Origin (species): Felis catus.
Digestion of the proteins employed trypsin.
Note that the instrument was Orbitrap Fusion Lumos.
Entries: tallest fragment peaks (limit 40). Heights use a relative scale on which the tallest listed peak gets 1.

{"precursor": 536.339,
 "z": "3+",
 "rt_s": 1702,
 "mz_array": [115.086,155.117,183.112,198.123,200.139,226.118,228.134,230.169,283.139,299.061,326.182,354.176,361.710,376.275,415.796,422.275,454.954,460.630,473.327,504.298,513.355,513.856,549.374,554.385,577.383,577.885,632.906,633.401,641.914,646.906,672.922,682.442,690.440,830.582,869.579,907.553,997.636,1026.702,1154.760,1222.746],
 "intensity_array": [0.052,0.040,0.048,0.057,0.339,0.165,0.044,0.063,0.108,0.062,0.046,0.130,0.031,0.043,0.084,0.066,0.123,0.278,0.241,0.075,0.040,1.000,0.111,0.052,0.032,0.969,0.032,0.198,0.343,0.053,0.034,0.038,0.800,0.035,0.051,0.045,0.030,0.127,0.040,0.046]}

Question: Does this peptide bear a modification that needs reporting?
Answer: Modified: yes (a TMT 6/10/11-plex tag on K9 and a TMT 6/10/11-plex tag on K11).

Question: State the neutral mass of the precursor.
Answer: 1605.995 Da, which is the difference m/z − 1.00728 multiplied by 3.

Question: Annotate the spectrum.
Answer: 376.275 is y1, 473.327 is y2, 830.582 is y3, 415.796 is y3^2+, 1026.702 is y5, 513.856 is y5^2+, 549.374 is y6^2+, 1154.760 is y7, 577.885 is y7^2+, 641.914 is y8^2+, 690.440 is y9^2+, 460.630 is y9^3+, 228.134 is b2, 633.401 is y8-NH3^2+, 200.139 is a2, 198.123 is internal-PQ-CO, 226.118 is internal-PQ, 283.139 is internal-PQG, 354.176 is internal-PQGA, 554.385 is internal-PVK(+229.16), 230.169 is intact tag

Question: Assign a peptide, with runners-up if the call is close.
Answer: NIPQGAPVK(+229.16)PK(+229.16)
Match probability: 0.99